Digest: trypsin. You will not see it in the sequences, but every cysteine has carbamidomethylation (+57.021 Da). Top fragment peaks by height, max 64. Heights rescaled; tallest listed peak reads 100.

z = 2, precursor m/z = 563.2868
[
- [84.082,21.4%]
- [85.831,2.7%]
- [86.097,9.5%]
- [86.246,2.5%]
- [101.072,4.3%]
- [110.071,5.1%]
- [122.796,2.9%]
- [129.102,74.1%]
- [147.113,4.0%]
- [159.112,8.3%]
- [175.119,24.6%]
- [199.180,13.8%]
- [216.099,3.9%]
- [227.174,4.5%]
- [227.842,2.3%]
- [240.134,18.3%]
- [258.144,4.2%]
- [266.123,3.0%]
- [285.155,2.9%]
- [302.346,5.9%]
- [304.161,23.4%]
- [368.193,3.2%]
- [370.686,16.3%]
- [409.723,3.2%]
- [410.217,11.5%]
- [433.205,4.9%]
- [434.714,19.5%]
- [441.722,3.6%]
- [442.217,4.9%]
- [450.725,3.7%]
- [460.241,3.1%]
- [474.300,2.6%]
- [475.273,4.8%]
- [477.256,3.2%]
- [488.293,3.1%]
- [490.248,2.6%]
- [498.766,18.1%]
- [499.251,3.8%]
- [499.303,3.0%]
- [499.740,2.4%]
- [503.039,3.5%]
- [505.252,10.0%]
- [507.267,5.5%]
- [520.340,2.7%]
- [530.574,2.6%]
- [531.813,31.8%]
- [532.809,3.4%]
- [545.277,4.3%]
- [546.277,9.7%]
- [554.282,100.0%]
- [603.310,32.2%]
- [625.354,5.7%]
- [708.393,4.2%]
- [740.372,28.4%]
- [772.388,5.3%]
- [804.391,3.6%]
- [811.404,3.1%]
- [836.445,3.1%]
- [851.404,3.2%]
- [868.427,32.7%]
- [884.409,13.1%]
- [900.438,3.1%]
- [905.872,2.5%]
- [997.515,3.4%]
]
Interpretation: EKGAHGLEER
Confidence in the match: low
Alternatives: EKGAHGIEER (low)
These differ only by I and L, which have the same mass.
Measured neutral mass: 1124.559 Da
Fragment matches (best match): 175.12 y_1, 304.16 y_2, 433.21 y_3, 603.31 y_5, 740.37 y_6, 370.69 y_6++, 811.40 y_7, 868.43 y_8, 434.71 y_8++, 498.77 y_9++, 258.14 b_2, 851.40 y_8-NH3, 490.25 y_9-NH3++, 240.13 b_2-H2O, 368.19 b_4-H2O, 505.25 b_5-H2O, 804.39 b_8-H2O, 554.28 prec-H2O++, 266.12 int. GAH, 84.08 K-NH3 immonium, 86.10 L/I immonium, 110.07 H immonium